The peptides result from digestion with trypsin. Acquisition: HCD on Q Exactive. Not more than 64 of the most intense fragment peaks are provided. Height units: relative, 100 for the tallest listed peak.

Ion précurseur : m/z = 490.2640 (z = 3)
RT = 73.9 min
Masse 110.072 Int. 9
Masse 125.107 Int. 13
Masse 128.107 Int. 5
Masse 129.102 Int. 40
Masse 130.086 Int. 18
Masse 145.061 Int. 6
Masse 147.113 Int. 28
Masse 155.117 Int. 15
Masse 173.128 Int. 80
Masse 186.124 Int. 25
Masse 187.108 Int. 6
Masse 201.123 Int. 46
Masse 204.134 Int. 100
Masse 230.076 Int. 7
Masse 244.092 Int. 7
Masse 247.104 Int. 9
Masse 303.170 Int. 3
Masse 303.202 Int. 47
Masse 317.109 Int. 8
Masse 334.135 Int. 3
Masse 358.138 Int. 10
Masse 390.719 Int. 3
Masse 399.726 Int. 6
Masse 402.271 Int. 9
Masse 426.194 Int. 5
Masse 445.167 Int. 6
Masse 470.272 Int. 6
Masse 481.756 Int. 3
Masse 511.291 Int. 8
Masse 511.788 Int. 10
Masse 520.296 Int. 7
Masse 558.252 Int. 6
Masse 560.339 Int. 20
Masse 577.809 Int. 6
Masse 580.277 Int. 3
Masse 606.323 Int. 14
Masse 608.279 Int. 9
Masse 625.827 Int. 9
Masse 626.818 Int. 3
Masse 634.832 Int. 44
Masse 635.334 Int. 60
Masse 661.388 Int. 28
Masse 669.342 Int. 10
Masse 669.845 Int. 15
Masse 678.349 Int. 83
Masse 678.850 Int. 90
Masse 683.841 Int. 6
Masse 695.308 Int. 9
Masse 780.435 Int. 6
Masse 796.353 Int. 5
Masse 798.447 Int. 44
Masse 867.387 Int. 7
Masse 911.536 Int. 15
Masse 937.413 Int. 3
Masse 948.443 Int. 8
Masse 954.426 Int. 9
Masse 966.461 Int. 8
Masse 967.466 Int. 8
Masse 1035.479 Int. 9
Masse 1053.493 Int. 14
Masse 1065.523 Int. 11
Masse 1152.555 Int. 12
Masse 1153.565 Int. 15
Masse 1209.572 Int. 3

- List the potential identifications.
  {"LSGGDQLHTGTVVGK": "secure"}

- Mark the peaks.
  110.072 -> imm(H), 129.102 -> y1-H2O, 130.086 -> y1-NH3, 145.061 -> internal-SG, 147.113 -> y1, 173.128 -> a2, 186.124 -> y2-H2O, 187.108 -> y2-NH3, 201.123 -> b2, 204.134 -> y2, 230.076 -> internal-GGD, 244.092 -> internal-DQ, 303.202 -> y3, 317.109 -> internal-SGGD, 358.138 -> internal-GGDQ, 390.719 -> y8-H2O++, 399.726 -> y8++, 402.271 -> y4, 511.291 -> y10-H2O++, 511.788 -> y10-NH3++, 520.296 -> y10++, 558.252 -> b6, 560.339 -> y6, 577.809 -> y11++, 606.323 -> y12++, 625.827 -> y13-H2O++, 634.832 -> y13++, 635.334 -> y13++ 13C, 661.388 -> y7, 669.342 -> y14-H2O++, 669.845 -> y14-H2O++ 13C, 678.349 -> y14++, 678.850 -> y14++ 13C, 780.435 -> y8-H2O, 798.447 -> y8, 911.536 -> y9, 966.461 -> b10, 967.466 -> b10 13C